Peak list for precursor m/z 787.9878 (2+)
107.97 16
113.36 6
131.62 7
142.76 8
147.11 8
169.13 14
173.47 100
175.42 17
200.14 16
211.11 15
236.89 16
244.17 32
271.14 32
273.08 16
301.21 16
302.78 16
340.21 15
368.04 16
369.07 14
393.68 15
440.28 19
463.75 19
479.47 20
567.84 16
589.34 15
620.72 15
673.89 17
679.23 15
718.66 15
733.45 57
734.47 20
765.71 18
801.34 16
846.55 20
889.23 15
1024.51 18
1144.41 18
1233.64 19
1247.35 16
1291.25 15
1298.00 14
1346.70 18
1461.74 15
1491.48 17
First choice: IK[+114.0429]M[+15.9949]LILPPVPVPK [90%]
Monoisotopic mass: 1573.9630 Da
Precursor mass error: -1.2 ppm
Cleavages seen: 5 of 12
Source protein: Growth hormone receptor (Ghr, P16882)
Location: 302-314
Fragment annotation:
* 733.45 = y7
* 244.17 = y2
* 846.55 = y8
* 440.28 = y4
* 147.11 = y1

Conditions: The sample was sourced from Mus musculus. The sample: material: liver tissue; health: tumour-adjacent tissue. The proteins underwent trypsin digestion. The instrument in this experiment was Orbitrap Fusion; ions were fragmented by HCD.